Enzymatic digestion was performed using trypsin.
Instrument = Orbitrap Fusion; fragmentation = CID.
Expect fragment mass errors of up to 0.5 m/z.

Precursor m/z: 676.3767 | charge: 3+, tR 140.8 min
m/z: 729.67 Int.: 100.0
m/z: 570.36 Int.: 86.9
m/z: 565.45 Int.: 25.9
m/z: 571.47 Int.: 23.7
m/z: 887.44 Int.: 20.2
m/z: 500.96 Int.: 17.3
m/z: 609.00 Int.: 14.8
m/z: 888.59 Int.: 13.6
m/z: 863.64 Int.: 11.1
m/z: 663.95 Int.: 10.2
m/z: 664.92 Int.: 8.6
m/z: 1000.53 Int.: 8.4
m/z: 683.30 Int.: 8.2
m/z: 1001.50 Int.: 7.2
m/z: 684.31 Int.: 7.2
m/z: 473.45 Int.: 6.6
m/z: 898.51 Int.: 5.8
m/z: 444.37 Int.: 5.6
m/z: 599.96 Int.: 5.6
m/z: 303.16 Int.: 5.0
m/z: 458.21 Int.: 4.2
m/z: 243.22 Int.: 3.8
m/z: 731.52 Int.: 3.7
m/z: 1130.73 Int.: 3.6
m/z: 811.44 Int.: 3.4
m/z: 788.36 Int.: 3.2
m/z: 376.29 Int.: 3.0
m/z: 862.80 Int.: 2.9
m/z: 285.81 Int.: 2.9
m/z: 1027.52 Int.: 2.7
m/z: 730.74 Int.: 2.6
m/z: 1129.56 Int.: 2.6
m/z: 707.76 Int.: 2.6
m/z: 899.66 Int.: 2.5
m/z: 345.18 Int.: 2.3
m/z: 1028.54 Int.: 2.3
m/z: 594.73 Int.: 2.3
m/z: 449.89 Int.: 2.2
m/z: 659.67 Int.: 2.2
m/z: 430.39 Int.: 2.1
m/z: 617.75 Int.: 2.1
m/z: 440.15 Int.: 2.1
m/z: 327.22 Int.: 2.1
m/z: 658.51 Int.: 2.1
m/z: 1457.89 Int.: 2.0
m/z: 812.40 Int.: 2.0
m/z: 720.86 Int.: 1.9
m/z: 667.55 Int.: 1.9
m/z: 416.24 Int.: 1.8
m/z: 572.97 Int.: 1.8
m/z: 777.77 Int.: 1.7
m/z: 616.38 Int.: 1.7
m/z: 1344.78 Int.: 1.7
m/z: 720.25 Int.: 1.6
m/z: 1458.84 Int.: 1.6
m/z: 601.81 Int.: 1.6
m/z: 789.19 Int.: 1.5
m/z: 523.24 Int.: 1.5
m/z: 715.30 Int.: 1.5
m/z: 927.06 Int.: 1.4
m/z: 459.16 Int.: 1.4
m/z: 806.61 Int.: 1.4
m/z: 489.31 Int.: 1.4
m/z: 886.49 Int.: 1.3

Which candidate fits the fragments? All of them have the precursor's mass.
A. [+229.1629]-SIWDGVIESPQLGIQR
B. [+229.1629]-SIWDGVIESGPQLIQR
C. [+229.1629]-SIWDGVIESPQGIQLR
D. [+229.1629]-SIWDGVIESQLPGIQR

Answer: D

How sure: 99%
Fragment ions:
y5++: 285.81
y2: 303.16
y3: 416.24
b2: 430.39
y8++: 449.89
b7++: 500.96
b8++: 565.45
y5: 570.36
y5 13C: 571.47
b9-H2O++: 599.96
b9++: 609.00
b3: 616.38
b10-H2O++: 663.95
y6: 683.30
b11++: 729.67
b4: 731.52
b5: 788.36
b5 13C: 789.19
y7: 811.44
y7 13C: 812.40
b6: 887.44
b6 13C: 888.59
y8: 898.51
y8 13C: 899.66
b7: 1000.53
y9: 1027.52
b8: 1129.56
b10: 1344.78